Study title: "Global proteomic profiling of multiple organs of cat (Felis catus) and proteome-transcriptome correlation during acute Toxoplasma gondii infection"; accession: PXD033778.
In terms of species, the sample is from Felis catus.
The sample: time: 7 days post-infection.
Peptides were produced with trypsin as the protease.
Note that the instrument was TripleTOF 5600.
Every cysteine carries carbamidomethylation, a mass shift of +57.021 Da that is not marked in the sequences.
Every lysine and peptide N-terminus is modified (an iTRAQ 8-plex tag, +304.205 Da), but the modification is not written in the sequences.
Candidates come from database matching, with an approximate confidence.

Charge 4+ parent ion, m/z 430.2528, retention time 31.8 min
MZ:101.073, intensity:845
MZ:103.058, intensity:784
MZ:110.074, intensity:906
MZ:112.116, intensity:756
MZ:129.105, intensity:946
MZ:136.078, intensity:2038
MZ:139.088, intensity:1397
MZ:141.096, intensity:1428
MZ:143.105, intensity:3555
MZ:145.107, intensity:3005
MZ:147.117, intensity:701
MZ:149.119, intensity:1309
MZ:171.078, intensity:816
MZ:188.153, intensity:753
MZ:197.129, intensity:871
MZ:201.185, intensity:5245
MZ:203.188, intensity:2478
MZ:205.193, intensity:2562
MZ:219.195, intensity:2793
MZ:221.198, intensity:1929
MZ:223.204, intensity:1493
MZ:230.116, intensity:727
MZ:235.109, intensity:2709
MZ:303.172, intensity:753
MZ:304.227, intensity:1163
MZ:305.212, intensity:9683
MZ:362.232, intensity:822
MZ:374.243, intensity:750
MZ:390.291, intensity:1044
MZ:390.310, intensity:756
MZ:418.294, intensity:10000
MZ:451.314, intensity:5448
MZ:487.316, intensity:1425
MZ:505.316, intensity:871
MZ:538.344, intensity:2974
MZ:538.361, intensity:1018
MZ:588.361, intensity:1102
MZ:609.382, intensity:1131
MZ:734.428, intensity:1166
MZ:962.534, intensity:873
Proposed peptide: ISTQLDFASK
Match confidence: 99%
Alternative assignments: n/a
Modified residues: only the fixed ones; Molecular formula: C63[13C]14H128N18[15N]2O23; Calculated monoisotopic mass: 1716.9872 Da; Mass error: -2.9 ppm; Bond coverage: 6 of 9; Protein: Nucleoprotein TPR (TPR, A0ABI7WAT2); Precursor neutral mass: 1716.982 Da; Order taken from the database: S2-Q4, L5-D6
Ions assigned: y1 451.314, y2 538.344, y3 609.382, b1 418.294, b4 734.428, b6 962.534, b2-H2O 487.316, b3-H2O 588.361, cleaved tag 305.212